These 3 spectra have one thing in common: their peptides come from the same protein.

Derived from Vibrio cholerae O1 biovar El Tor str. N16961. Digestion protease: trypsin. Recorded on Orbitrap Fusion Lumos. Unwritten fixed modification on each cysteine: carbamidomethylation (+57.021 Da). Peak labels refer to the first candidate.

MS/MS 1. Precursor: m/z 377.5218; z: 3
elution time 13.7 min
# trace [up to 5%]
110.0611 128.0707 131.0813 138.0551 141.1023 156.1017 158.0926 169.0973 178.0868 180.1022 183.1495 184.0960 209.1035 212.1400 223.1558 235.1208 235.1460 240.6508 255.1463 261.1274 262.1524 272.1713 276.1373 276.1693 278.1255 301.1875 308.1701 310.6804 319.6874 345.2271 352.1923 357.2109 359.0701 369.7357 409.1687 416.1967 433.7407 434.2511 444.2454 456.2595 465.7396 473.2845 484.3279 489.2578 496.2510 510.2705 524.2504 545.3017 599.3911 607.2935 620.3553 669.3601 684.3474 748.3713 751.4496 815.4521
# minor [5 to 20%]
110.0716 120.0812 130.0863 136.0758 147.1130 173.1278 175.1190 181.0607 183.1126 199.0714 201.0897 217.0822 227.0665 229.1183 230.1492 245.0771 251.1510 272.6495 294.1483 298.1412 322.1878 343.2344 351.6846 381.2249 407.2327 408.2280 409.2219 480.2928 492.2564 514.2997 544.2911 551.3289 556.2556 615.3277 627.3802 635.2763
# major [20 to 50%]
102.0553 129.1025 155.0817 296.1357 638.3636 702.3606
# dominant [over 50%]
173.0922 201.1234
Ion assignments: Imm-E = 102.0553, Imm-H = 110.0716, y1-H2O+ = 129.1025, y1-NH3+ = 130.0863, y1+ = 147.1130, a2+ = 173.0922, b2+ = 201.0897, y2-CH4SO+ = 230.1492, y4-CH4SO++ = 240.6508, y4++ = 272.6495, y2-H2O+ = 276.1373, y5-CH4SO++ = 276.1693, int. SAH-H2O = 278.1255, y2+ = 294.1483, int. SAH = 296.1357, y5++ = 308.1701, y6-CH4SO++ = 319.6874, int. AHL = 322.1878, y3-CH4SO+ = 343.2344, y6++ = 351.6846, y3+ = 407.2327, y7++ = 408.2280, int. LSAH = 409.2219, y8-CH4SO++ = 433.7407, y8++ = 465.7396, y4-CH4SO+ = 480.2928, y4+ = 544.2911, y5-CH4SO+ = 551.3289, y5+ = 615.3277, y6-CH4SO+ = 638.3636, y6-H2O+ = 684.3474, y6+ = 702.3606, y7-CH4SO+ = 751.4496, y7+ = 815.4521
Top hit: AEDLSAHLM[+15.9949]K
Confidence: 99%

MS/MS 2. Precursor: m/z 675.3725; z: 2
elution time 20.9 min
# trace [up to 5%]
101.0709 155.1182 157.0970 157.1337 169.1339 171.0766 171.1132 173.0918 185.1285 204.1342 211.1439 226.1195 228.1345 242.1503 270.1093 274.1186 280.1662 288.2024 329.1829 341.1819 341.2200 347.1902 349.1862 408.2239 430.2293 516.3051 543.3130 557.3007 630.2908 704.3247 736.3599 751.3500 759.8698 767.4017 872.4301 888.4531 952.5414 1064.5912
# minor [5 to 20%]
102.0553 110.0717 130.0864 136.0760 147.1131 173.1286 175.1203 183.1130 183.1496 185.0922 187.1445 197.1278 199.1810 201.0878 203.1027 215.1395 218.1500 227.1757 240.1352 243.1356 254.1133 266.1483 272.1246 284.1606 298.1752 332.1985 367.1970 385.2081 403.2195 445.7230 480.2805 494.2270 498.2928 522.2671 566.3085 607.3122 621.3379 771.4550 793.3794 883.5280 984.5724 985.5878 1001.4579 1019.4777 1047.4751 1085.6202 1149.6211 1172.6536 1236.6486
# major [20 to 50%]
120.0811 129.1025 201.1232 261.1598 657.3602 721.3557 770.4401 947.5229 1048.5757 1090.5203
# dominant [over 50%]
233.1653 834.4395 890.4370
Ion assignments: Imm-E = 102.0553, y1-H2O+ = 129.1025, y1-NH3+ = 130.0864, y1+ = 147.1131, a2+ = 173.1286, b2-H2O+ = 183.1130, b2+ = 201.1232, y2+ = 218.1500, b3-H2O+ = 284.1606, y3-H2O+ = 329.1829, int. LIN = 341.2200, y3+ = 347.1902, b4-H2O+ = 385.2081, b4+ = 403.2195, y4-CH4SO+ = 430.2293, y4+ = 494.2270, b5-H2O+ = 498.2928, b5+ = 516.3051, y5-CH4SO+ = 543.3130, y10-H2O++ = 566.3085, y5+ = 607.3122, y6-CH4SO+ = 657.3602, y6-NH3+ = 704.3247, y6+ = 721.3557, y7-CH4SO+ = 770.4401, y7+ = 834.4395, y8-CH4SO+ = 883.5280, y8+ = 947.5229, y9-CH4SO+ = 984.5724, y9+ = 1048.5757, y10-CH4SO+ = 1085.6202, y10+ = 1149.6211, y11-CH4SO+ = 1172.6536, y11+ = 1236.6486
Top hit: ISTTLINLM[+15.9949]EAK
Confidence: 99%

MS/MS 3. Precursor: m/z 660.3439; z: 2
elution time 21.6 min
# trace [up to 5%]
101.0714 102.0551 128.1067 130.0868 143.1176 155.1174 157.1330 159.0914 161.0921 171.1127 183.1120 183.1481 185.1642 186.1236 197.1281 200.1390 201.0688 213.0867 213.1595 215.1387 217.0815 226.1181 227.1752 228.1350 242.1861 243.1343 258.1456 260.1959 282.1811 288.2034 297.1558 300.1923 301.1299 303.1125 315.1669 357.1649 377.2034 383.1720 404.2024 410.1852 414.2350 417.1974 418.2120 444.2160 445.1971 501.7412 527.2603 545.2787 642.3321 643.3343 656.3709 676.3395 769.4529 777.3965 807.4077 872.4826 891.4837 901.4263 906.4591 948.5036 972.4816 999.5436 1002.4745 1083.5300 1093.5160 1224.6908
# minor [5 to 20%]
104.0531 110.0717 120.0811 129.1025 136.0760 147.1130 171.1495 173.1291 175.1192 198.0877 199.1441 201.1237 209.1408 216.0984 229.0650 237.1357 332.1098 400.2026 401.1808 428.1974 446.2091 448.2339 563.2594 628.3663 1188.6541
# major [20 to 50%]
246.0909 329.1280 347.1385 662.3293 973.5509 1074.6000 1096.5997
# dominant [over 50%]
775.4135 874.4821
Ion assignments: Imm-M = 104.0531, int. VV-CO = 171.1495, int. TV-CO = 173.1291, y1+ = 175.1192, int. TV-H2O = 183.1120, int. VI-CO = 185.1642, int. NT-H2O = 198.0877, int. VV = 199.1441, int. TV = 201.1237, int. VI = 213.1595, int. NT = 216.0984, b2-NH3+ = 229.0650, b2+ = 246.0909, int. TVV-H2O = 282.1811, y2+ = 288.2034, int. NTV-H2O = 297.1558, int. TVV = 300.1923, int. NTV = 315.1669, b3-H2O+ = 329.1280, b3+ = 347.1385, int. NTVV = 414.2350, a4+ = 418.2120, b4-H2O+ = 428.1974, b4+ = 446.2091, y3+ = 448.2339, b5-H2O+ = 527.2603, b5+ = 545.2787, y4+ = 563.2594, y5+ = 662.3293, y6+ = 775.4135, y7+ = 874.4821, y8+ = 973.5509, y9+ = 1074.6000
Top hit: MNTVVIVDCLR
Confidence: 99%

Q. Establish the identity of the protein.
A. 3-ketoacyl-CoA thiolase (fadA, Q9KNI0).

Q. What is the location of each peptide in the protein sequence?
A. MNTVVIVDCLR (1-11), AEDLSAHLMK (27-36), ISTTLINLMEAK (352-363).

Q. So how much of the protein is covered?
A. They cover 33 of 387 residues (9%).